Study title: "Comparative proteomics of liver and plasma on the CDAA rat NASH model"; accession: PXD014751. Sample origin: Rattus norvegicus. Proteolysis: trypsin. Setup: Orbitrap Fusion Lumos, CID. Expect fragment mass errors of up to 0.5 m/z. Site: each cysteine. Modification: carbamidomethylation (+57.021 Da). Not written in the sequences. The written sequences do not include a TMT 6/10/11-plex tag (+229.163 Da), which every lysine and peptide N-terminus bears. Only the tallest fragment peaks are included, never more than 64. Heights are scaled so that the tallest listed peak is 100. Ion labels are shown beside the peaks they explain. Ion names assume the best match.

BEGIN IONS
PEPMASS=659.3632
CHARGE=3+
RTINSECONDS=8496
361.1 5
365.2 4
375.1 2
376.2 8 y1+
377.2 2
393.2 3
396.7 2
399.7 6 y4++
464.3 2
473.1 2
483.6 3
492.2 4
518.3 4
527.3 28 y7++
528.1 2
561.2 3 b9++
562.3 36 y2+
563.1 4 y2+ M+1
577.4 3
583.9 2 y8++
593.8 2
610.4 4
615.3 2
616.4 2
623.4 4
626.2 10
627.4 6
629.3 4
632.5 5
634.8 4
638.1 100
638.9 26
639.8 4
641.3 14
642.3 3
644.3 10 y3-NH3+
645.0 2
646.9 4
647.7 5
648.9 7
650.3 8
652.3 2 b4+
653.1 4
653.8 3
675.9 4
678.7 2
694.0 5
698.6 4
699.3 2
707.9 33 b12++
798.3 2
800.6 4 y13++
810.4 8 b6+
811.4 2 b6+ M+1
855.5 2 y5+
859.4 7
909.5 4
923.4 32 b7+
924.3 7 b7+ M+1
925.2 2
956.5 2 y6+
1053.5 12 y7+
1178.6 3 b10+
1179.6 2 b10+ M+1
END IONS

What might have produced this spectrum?
FGM[+15.9949]ASAIPTGHVWK (0.99)

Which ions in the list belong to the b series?
b4, b6, b7, b9, b10 and b12.